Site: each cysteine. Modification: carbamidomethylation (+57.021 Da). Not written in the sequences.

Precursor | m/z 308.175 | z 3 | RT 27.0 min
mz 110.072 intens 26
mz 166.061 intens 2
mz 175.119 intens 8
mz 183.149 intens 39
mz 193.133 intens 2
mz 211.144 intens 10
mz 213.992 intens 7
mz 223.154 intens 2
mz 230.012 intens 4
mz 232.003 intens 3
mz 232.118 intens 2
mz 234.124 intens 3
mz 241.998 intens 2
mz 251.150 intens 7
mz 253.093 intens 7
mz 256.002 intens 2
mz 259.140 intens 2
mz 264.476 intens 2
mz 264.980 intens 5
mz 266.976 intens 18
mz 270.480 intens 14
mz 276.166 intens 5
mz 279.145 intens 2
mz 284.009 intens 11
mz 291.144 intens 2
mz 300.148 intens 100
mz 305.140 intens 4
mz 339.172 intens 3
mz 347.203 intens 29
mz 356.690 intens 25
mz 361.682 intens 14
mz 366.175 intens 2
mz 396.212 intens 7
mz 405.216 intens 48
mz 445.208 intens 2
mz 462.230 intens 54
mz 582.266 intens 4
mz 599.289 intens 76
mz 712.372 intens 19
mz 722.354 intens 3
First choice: IPIHDATR - tentative; else IPLHDATR - tentative
The I/L forms fit the peaks equally well.
Measured neutral mass: 921.503 Da
Fragment matches for the first candidate:
ion	m/z
H immonium	110.072
y1	175.119
a2	183.149
b2-H2O	193.133
b2	211.144
IH-CO internal	223.154
IH internal	251.150
HD internal	253.093
y2-NH3	259.140
y7^3	270.480
y2	276.166
y5-H2O^2	291.144
y5^2	300.148
y3	347.203
y6^2	356.690
IHD internal	366.175
y7-H2O^2	396.212
y7^2	405.216
y4-NH3	445.208
y4	462.230
y5-NH3	582.266
y5	599.289
y6	712.372

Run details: Species: Homo sapiens. Fragmentation = HCD.